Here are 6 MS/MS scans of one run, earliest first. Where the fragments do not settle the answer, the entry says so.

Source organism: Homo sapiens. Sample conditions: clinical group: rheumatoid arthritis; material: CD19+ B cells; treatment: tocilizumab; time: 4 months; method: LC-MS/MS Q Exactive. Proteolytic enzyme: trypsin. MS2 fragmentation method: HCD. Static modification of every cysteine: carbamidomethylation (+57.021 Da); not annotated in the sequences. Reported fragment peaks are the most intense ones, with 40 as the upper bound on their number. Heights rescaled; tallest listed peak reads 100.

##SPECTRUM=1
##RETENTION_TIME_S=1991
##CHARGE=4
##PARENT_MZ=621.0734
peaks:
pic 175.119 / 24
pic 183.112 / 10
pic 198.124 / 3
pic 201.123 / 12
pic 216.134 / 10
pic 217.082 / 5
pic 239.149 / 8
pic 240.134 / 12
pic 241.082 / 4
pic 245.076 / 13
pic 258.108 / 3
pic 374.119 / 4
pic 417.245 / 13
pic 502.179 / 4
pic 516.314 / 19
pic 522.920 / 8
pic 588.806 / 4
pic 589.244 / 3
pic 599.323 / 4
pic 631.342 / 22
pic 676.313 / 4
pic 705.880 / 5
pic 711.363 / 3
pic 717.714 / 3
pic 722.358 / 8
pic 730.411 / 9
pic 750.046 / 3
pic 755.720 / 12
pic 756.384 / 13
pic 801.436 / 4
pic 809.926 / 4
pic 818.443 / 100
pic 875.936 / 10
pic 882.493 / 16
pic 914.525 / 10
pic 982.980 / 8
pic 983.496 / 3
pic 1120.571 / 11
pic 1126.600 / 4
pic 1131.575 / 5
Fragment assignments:
175.12	y1
417.25	y3
516.31	y4
631.34	y5
730.41	y6
801.44	y7
914.53	y8
1126.60	y10
705.88	y12^2
818.44	y14^2
882.49	y15^2
755.72	y19^3
216.13	b2
589.24	b5
522.92	b13^3
875.94	b15^2
982.98	b17^2
809.93	y14-NH3^2
198.12	b2-H2O
217.08	DE-CO internal
245.08	DE internal
258.11	EQ internal
374.12	DEE internal
502.18	DEEQ internal
722.36	PQQRPD internal
Sequence: SKDEEQKPQQRPDLAVDVLER via the M+1 peak [0.90]
Monoisotopic mass: 2479.2667 Da
Stretches of unproven order: S1-K2, D3-E5, P8-Q9, Q10-R11, P12-D13, L19-E20

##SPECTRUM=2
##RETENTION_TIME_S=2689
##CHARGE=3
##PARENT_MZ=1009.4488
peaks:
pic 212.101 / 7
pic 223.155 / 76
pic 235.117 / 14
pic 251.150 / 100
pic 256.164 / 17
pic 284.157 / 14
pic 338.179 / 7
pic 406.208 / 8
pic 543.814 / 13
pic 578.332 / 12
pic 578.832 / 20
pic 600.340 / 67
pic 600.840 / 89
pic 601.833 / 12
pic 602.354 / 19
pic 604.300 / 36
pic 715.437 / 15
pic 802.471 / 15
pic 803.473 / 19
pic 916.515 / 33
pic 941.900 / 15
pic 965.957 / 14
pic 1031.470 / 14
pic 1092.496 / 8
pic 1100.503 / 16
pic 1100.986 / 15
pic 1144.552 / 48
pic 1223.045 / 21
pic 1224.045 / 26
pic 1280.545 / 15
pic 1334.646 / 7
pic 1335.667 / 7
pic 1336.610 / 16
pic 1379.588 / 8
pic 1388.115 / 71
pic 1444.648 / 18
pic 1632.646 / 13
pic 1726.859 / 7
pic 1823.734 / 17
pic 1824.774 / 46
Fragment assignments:
604.30	y6
1031.47	y10
1144.55	y11
1100.50	y20^2
1223.05	y23^2
1388.12	y26^2
1444.65	y27^2
251.15	b2
338.18	b3
1379.59	y26-NH3^2
1336.61	b13-H2O
223.16	a2
Sequence: HLSQDTGSPSGMRPWEDLPSQDTGSPSR via the M+1 peak [0.50] or HLSQ[Deamidated]DTGSPSGMRPWEDLPSQDTGSPSR [0.40]

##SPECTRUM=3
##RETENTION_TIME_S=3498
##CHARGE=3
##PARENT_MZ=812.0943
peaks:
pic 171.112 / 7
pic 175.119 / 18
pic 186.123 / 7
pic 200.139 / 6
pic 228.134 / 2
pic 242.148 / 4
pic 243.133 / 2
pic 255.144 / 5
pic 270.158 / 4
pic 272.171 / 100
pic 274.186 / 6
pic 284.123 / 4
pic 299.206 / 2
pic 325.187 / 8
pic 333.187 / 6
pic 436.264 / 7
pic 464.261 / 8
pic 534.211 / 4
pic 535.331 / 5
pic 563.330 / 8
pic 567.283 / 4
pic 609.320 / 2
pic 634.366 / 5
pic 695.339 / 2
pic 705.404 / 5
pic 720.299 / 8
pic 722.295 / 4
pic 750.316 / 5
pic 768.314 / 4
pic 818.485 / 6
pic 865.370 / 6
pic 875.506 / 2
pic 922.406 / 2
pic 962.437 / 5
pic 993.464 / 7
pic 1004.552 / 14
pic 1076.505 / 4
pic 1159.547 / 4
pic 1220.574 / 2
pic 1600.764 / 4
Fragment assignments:
175.12	y1
272.17	y2
865.37	y7
993.46	y8
1220.57	y10
171.11	b2
464.26	b5
563.33	b6
634.37	b7
705.40	b8
818.49	b9
875.51	b10
1004.55	b11
255.14	y2-NH3
436.26	a5
535.33	a6
200.14	LN-CO internal
228.13	LN internal
242.15	VAA internal
284.12	GEP internal
325.19	PLN internal
Sequence: GIVGHVAALGEPLNIKDAYEDPR [0.99]
Monoisotopic mass: 2433.2652 Da
Stretches of unproven order: G1-I2, V3-H5, P12-L13, N14-I15, D17-D21

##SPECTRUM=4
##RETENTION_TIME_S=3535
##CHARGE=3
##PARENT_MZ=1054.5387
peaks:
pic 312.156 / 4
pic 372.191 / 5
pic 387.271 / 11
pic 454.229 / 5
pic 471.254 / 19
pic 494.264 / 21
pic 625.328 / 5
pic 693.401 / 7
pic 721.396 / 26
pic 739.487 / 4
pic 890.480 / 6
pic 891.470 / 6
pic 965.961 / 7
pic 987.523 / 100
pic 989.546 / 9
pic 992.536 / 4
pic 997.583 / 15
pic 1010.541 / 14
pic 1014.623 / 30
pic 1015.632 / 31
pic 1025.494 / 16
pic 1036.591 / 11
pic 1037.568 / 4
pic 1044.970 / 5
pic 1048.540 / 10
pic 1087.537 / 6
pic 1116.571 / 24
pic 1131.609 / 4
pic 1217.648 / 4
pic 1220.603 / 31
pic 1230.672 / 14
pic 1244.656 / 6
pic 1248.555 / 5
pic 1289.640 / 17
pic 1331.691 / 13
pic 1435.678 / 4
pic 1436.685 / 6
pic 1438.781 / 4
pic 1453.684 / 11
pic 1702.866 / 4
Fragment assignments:
387.27	y3
987.52	y9
494.26	y9^2
1116.57	y10
1244.66	y11
1331.69	y12
965.96	y18^2
1220.60	y23^2
372.19	b4
471.25	b5
721.40	b7
1131.61	b11
1230.67	b12
1087.54	b21^2
454.23	b5-NH3
693.40	a7
312.16	PDV internal
Sequence: SLGNVIHPDVVVNGGQDQSKEPPYGADVLR via the M+1 peak [0.90]
Monoisotopic mass: 3159.5949 Da
Stretches of unproven order: S1-N4, I6-H7, P8-V11, N13-Q18, P22-D27, V28-R30

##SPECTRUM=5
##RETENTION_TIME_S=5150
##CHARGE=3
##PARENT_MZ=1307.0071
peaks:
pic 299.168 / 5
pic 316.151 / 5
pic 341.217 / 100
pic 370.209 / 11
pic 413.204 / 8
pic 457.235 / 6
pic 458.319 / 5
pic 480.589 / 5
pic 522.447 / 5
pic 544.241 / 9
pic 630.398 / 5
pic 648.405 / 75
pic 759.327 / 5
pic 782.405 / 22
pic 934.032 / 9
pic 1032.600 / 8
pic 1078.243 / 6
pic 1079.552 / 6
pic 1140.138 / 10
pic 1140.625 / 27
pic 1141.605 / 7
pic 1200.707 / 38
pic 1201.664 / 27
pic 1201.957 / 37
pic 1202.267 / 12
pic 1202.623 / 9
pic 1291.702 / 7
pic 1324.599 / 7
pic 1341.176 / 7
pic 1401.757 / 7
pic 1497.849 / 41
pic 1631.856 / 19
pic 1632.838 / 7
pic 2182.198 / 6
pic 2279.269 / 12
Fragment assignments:
341.22	y3
648.41	y6
1032.60	y10
1200.71	y12
1497.85	y15
934.03	y19^2
2182.20	y22
2279.27	y23
1140.14	y23^2
316.15	b3
413.20	b4
370.21	PSGK internal
544.24	PPSFD internal
Sequence: LDSPPSFDNTTYTSLPLDSPSGKPSLPAPSSLPPLPPK via the M+1 peak [0.90]
Monoisotopic mass: 3916.9986 Da
Stretches of unproven order: L1-S3, P5-L15, L17-S19, P20-K23, P24-L26, P27-A28, P29-L32, P33-L35, P36-K38

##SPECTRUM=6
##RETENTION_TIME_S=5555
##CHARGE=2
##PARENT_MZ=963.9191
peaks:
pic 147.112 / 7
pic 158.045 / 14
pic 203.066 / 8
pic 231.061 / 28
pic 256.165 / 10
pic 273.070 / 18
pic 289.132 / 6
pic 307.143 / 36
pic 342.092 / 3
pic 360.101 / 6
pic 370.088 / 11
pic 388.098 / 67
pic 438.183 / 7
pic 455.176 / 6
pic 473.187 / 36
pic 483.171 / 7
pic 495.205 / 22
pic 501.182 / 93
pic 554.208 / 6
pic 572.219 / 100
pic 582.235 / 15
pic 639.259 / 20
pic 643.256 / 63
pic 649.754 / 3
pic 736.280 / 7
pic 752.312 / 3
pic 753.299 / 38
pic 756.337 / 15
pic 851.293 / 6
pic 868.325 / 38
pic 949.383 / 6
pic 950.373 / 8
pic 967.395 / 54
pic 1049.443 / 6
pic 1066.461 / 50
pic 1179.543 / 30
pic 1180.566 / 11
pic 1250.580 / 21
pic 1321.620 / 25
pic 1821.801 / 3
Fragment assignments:
147.11	y1
307.14	y2
438.18	y3
495.21	y4
582.24	y5
639.26	y6
753.30	y7
868.33	y8
967.40	y9
1066.46	y10
1179.54	y11
1250.58	y12
1321.62	y13
289.13	y2-H2O
736.28	y7-NH3
851.29	y8-NH3
949.38	y9-H2O
950.37	y9-NH3
1049.44	y10-NH3
203.07	DD-CO internal
231.06	DD internal
256.17	IAA internal
Sequence: M[Oxidation]DDDIAALVVDNGSGMCK [0.90]
Monoisotopic mass: 1925.8169 Da
Stretches of unproven order: M1-I5